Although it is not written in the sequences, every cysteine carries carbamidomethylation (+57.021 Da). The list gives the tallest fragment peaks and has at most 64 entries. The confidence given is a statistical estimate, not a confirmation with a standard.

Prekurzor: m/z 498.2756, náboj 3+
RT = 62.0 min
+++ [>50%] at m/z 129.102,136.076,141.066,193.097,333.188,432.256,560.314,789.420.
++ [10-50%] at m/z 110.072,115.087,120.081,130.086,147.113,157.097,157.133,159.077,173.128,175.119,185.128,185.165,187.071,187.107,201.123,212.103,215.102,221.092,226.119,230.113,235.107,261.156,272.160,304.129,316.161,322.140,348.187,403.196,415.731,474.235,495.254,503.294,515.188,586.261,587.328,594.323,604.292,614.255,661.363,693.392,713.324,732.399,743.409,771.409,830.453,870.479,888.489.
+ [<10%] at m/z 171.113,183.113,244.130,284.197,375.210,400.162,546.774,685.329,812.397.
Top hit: GYTVAIVGATGAVGTR
P(correct): 99%
Could also be: -
Modifications: none; Elemental formula: C65H109N19O21; Share of listed intensity explained: 69%; Cleavages seen: 11 of 15; Neutral mass: 1491.805 Da
Fragment matches: 175.119 (y(1)); 333.188 (y(3)); 432.256 (y(4)); 503.294 (y(5)); 560.314 (y(6)); 661.363 (y(7)); 732.399 (y(8)); 789.420 (y(9)); 888.489 (y(10)); 221.092 (b(2)); 322.140 (b(3)); 316.161 (y(3)-NH3); 771.409 (y(9)-H2O); 870.479 (y(10)-H2O); 304.129 (b(3)-H2O); 403.196 (b(4)-H2O); 474.235 (b(5)-H2O); 743.409 (b(8)-H2O); 193.097 (a(2)); 129.102 (VG-CO internal); 141.066 (TG-H2O internal); 157.097 (VG internal); 157.133 (AI-CO internal); 159.077 (TG internal); 171.113 (VA internal); 173.128 (TV-CO internal); 183.113 (TV-H2O internal); 185.128 (AI internal); 201.123 (TV internal); 212.103 (GAT-H2O internal); 230.113 (GAT internal); 272.160 (TVA internal); 284.197 (VAI internal); 136.076 (imm Y)
Likely co-fragmented peptide: ADVDFDHVVFSNK (3+), giving 147.113 (y(1)); 187.071 (b(2)); 261.156 (y(2)); 348.187 (y(3)); 495.254 (y(4)); 594.323 (y(5)); 693.392 (y(6)); 830.453 (y(7))

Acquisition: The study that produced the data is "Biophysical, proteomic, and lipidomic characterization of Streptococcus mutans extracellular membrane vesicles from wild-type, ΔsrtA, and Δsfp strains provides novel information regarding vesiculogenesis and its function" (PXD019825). The sample was taken from Streptococcus mutans serotype C. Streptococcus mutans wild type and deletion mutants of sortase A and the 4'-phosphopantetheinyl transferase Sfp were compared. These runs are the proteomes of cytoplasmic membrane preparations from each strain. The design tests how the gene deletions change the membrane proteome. Bligh and Dyer protein extraction, trypsin/Lys-C digestion, nanoLC on C18 with a 260 min gradient, Q Exactive HF Orbitrap, label-free, data-dependent acquisition. Digestion of the proteins employed trypsin. MS/MS acquired on Q Exactive HF.